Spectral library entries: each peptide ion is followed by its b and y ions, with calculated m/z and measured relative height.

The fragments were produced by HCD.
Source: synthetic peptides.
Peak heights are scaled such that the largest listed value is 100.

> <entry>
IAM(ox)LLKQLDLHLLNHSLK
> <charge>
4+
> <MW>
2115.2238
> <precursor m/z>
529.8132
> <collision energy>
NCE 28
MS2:
147.113=5 y1
185.128=9 b2
260.197=2 y2
332.164=5 b3
347.229=1 y3
445.248=2 b4
481.283=6 y8++
520.307=4 y13+++
537.825=20 y9++
558.002=2 y14+++
558.332=5 b5
595.338=4 y10++
595.696=6 y15+++
598.331=4 y5
644.708=26 y16+++
646.873=3 b11++
651.880=5 y11++
668.387=100 y17+++
711.415=6 y6
715.909=5 y12++
779.957=2 y13++
824.499=6 y7
836.499=4 y14++
961.558=2 y8
1042.597=2 b9

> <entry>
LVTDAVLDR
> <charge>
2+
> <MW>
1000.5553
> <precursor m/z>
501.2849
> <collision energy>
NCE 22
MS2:
175.119=1 y1
213.160=37 b2
290.146=2 y2
314.207=4 b3
395.209=8 y7++
403.230=7 y3
429.234=2 b4
444.743=2 y8++
500.271=3 b5
502.298=7 y4
573.336=8 y5
599.340=2 b6
688.362=11 y6
789.410=100 y7
888.479=4 y8

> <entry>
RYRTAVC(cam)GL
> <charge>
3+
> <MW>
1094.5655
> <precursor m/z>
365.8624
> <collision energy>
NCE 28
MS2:
132.102=25 y1
189.123=12 y2
238.640=2 b3++
289.164=4 b4++
324.682=27 b5++
349.154=2 y3
374.217=39 b6++
454.232=48 b7++
482.743=100 b8++
648.358=1 b5
747.426=1 b6

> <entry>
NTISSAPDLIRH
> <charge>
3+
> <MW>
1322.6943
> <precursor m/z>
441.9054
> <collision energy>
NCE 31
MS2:
156.077=82 y1
216.098=24 b2
269.677=5 y4++
312.178=10 y2
329.182=5 b3
375.716=100 y6++
411.235=20 y7++
416.214=1 b4
425.262=18 y3
454.751=7 y8++
498.267=21 y9++
538.346=23 y4
554.809=4 y10++
605.333=5 y11++
653.373=23 y5
750.426=61 y6
821.463=7 y7
908.495=8 y8
995.527=9 y9

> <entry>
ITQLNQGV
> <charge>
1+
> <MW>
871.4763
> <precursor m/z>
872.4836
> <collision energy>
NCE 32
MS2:
118.086=4 y1
215.139=9 b2
303.166=22 y3
343.198=100 b3
417.209=26 y4
456.282=29 b4
530.293=8 y5
570.325=28 b5
658.352=5 y6
698.383=18 b6

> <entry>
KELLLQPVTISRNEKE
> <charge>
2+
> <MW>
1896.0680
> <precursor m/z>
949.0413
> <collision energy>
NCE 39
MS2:
148.060=29 y1
258.145=69 b2
371.229=88 b3
484.313=43 b4
597.397=21 b5
762.374=26 y6
875.458=12 y7
976.506=21 y8
1075.574=17 y9
1172.627=100 y10
1300.686=21 y11

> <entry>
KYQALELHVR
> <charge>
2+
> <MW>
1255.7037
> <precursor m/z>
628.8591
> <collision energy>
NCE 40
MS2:
175.119=100 y1
274.187=19 y2
292.166=15 b2
411.246=25 y3
419.251=4 y7++
420.224=8 b3
491.261=4 b4
524.330=58 y4
564.812=2 y9++
653.373=38 y5
766.457=44 y6
837.494=90 y7
965.553=77 y8
1128.616=67 y9

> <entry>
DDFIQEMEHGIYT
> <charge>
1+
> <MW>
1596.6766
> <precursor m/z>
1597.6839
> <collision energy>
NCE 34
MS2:
231.061=7 b2
283.129=8 y2
378.130=82 b3
453.234=2 y4
491.214=43 b4
590.293=100 y5
619.272=18 b5
719.336=15 y6
748.315=63 b6
850.376=14 y7
879.355=19 b7
979.419=10 y8
1008.398=17 b8
1107.478=7 y9
1145.457=37 b9
1202.478=81 b10
1220.562=2 y10
1315.562=37 b11
1367.630=5 y11
1478.626=8 b12

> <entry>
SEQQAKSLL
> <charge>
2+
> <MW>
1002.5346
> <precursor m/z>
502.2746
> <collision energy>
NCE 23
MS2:
132.102=79 y1
217.082=95 b2
245.186=21 y2
332.218=16 y3
345.140=37 b3
380.185=13 b7++
394.237=100 y7++
458.759=11 y8++
460.313=39 y4
473.199=26 b4
531.350=71 y5
544.236=34 b5
659.409=63 y6
672.331=13 b6
759.363=68 b7
787.467=74 y7
872.447=87 b8

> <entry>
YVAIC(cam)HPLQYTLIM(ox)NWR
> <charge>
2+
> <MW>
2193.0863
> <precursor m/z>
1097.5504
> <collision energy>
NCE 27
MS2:
175.119=7 y1
263.139=6 b2
334.176=37 b3
447.260=6 b4
607.291=9 b5
622.277=9 y4
725.879=6 y11++
735.361=8 y5
744.350=75 b6
794.409=26 y12++
848.445=10 y6
874.424=36 y13++
930.966=28 y14++
949.492=9 y7
966.485=41 y15++
1082.545=16 b9
1112.556=19 y8
1240.614=7 y9
1353.698=8 y10
1450.751=100 y11
1587.810=24 y12
1747.841=10 y13

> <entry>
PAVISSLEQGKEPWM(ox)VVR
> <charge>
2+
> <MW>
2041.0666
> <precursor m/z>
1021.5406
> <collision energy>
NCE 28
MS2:
169.097=40 b2
175.119=30 y1
268.166=100 b3
274.187=10 y2
381.250=40 b4
468.282=20 b5
555.314=10 b6
787.903=10 y13++
797.440=20 b8
803.423=90 y6
831.419=30 y14++
887.961=40 y15++
925.499=20 b9
932.466=30 y7
937.496=20 y16++
973.014=10 y17++
1060.561=10 y8
1110.615=20 b11
1117.582=60 y9
1239.658=40 b12
1245.641=30 y10
1374.683=40 y11
1487.767=20 y12
1574.800=20 y13
1661.832=40 y14

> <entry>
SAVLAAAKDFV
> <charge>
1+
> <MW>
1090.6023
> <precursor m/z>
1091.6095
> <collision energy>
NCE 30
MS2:
159.076=6 b2
258.145=60 b3
371.229=44 b4
442.266=65 b5
508.277=79 y4
513.303=71 b6
579.314=45 y5
584.340=36 b7
650.351=31 y6
721.388=22 y7
827.462=100 b9
834.472=11 y8
974.531=35 b10

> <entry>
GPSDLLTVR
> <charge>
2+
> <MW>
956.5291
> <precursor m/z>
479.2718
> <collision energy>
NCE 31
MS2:
155.081=36 b2
175.119=13 y1
242.114=12 b3
274.187=6 y2
357.140=15 b4
375.235=38 y3
450.761=23 y8++
470.225=3 b5
488.319=66 y4
601.403=50 y5
716.430=43 y6
803.462=100 y7

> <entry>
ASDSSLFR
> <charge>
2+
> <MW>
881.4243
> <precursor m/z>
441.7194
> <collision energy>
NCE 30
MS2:
159.076=27 b2
175.119=13 y1
274.103=4 b3
322.187=14 y2
361.135=2 b4
435.271=15 y3
522.303=34 y4
609.336=72 y5
724.362=100 y6
811.394=39 y7